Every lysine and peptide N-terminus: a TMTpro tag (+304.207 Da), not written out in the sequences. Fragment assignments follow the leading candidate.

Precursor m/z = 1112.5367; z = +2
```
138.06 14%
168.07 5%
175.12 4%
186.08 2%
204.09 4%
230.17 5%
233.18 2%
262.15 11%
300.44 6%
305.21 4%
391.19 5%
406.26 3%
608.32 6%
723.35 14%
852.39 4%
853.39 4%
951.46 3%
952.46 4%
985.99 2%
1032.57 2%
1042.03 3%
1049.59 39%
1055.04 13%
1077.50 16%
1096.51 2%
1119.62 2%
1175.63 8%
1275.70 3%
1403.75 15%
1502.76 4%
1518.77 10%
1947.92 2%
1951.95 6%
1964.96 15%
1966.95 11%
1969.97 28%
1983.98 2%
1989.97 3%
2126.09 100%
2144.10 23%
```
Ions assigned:
m/z 175.12: y1
m/z 262.15: y2
m/z 391.19: y3
m/z 1049.59: y6
m/z 406.26: b1
m/z 608.32: b3
m/z 723.35: b4
m/z 852.39: b5
m/z 951.46: b6
m/z 1032.57: y6-NH3
m/z 1175.63: y8-H3PO4
m/z 1403.75: y10-H3PO4
m/z 1518.77: y11-H3PO4
m/z 1077.50: b8-H3PO4
m/z 305.21: whole tag
m/z 853.39: b5 isotope
Rank 1: TSDDEVGS[Phospho]PKEESR
Match confidence: near certain
Also possible: n/a
Calculated monoisotopic mass: 2223.0553 Da | Backbone bonds with an ion: 9 of 13 | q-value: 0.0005 | Protein: Aftiphilin (AFTPH, Q6ULP2) | Species: Homo sapiens | Neutral mass: 2223.059 Da

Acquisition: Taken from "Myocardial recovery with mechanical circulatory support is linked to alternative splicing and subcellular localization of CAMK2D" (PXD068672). Sampled organism(s): Homo sapiens. Digestion: trypsin. Spectra were acquired on Q Exactive HF-X. Peaks come from MaxQuant's processed lists, in which most multiply charged fragments are given as 1+.